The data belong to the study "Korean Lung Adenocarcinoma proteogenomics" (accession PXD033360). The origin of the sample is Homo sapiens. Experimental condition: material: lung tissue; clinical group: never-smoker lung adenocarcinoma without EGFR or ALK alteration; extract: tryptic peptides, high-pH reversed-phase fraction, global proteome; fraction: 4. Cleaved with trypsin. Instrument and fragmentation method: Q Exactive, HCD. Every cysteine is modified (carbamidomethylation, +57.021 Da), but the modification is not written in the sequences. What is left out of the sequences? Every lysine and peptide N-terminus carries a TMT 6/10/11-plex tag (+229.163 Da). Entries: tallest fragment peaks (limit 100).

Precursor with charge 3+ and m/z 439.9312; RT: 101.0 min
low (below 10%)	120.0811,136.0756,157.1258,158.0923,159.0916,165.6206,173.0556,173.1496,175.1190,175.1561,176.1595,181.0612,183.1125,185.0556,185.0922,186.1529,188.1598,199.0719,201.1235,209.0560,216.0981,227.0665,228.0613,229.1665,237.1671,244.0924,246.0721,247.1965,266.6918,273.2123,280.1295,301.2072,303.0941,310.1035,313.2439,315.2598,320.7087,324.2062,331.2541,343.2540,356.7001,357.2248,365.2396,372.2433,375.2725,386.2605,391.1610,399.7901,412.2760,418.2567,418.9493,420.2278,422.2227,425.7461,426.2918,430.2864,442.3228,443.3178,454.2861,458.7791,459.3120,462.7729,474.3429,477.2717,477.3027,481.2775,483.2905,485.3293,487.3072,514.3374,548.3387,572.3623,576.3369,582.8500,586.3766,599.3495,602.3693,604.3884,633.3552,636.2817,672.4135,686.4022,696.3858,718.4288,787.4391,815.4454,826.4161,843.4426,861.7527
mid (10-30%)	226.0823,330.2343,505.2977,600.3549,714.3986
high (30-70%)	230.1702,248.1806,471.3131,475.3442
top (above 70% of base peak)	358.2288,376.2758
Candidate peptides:
- QLENEVK, probability 99%
Mods: only the fixed ones; Formula: C52[13C]8H102N12[15N]2O18; Monoisotopic mass: 1316.7706 Da; Precursor error: +0.9 ppm; Share of listed intensity explained: 65%; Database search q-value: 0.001; Protein match: Periplakin (PPL, O60437); Residues whose order the peaks leave open: none
Peak identities: 376.28 y(1)+; 358.23 b(1)+; 230.17 whole tag; 471.31 b(2)+; 475.34 y(2)+; 714.40 b(4)+; 600.35 b(3)+; 330.23 a(1)+; 226.08 int(EN-H2O); 443.32 a(2)+; 572.36 a(3)+; 843.44 b(5)+; 815.45 a(5)+; 604.39 y(3)+; 454.29 b(2)-NH3+; 826.42 b(5)-NH3+; 718.43 y(4)+; 686.40 a(4)+; 586.38 y(3)-H2O+; 244.09 int(EN); 216.10 int(EN-CO); 696.39 b(4)-H2O+